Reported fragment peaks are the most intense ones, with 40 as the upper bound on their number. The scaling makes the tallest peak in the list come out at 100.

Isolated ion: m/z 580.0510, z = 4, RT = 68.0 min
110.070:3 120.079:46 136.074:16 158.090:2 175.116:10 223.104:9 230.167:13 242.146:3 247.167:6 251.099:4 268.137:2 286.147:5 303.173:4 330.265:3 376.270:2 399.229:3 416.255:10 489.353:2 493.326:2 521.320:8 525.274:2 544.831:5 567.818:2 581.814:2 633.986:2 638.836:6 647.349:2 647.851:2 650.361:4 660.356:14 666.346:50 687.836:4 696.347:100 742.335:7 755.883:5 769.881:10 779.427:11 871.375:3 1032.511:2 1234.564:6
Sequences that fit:
  [+229.1629]-KYEGGRELNDFISYLQR [65%]
  K[+229.1629]YEGGRELNDFISYLQR [35%]
Organism: Mus musculus
Marked peaks (best match):
120.08 → imm(F)
136.07 → imm(Y)
158.09 → y1-NH3
175.12 → y1
223.10 → int. SY-CO
230.17 → whole tag
242.15 → int. LQ
251.10 → int. SY
286.15 → y2-NH3
303.17 → y2
330.27 → a1
399.23 → y3-NH3
416.26 → y3
493.33 → a2
521.32 → b2
525.27 → b7++
581.81 → b8++
638.84 → b9++
650.36 → b3
666.35 → y5
687.84 → b10-NH3++
696.35 → b10++
769.88 → b11++
779.43 → y6
1032.51 → b7-NH3

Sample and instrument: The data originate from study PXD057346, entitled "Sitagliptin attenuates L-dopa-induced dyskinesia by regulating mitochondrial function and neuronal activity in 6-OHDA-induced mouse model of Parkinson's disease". The sample under study is from Mus musculus. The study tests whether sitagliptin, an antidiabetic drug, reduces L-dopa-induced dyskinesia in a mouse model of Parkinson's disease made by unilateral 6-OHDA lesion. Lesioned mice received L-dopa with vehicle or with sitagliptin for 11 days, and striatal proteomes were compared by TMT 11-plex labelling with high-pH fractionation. Recorded for this sample: run type: fraction series; material: striatum; mixed conditions: vehicle + L-dopa and sitagliptin + L-dopa; fraction: fraction 07. The protease here was trypsin. Peptides were fragmented with HCD and the spectra were recorded on Orbitrap Exploris 240.